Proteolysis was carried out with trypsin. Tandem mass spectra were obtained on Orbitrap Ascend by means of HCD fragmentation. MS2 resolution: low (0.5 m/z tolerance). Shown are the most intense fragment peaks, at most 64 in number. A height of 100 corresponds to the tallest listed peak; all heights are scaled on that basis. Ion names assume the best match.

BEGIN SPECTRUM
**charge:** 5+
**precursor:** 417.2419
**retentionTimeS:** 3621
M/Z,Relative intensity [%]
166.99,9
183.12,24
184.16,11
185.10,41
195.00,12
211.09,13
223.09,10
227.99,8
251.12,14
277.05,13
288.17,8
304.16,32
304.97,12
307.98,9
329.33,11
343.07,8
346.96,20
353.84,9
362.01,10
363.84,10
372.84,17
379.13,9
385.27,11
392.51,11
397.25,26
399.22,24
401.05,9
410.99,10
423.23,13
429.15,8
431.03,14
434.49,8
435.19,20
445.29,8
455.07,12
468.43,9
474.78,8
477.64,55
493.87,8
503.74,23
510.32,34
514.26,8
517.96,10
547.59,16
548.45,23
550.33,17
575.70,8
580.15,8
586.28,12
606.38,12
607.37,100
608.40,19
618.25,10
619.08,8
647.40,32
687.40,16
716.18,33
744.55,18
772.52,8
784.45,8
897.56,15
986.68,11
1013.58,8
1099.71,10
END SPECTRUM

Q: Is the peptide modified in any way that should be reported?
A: Yes, the following: a heavy SILAC label on R18.

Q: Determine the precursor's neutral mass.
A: 2081.173 Da, which is the difference m/z − 1.00728 multiplied by 5.

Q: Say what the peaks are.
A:
m/z 185.10: y1 +R(+10.01)
m/z 397.25: y3 +LV
m/z 510.32: y4 +L
m/z 607.37: y5 +P
m/z 304.16: y5 2+
m/z 744.55: y6 +H
m/z 372.84: y6 2+
m/z 429.15: y7 2+ +L
m/z 986.68: y8 +E
m/z 493.87: y8 2+
m/z 1099.71: y9 +I
m/z 550.33: y9 2+
m/z 647.40: y11 2+ +GH
m/z 716.18: y12 2+ +H
m/z 477.64: y12 3+
m/z 772.52: y13 2+ +I
m/z 586.28: y15 3+ +DP
m/z 608.40: y5 M+1

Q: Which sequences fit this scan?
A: VINDPIHGHIELHPLLVR(+10.01)
ID confidence: 99%

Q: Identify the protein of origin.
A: Deoxynucleoside triphosphate triphosphohydrolase SAMHD1 (SAMHD1, Q9Y3Z3), residues 117 to 134.

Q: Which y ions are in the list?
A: y1, y3, y4, y5, y6, y7, y8, y9, y11, y12, y13 and y15.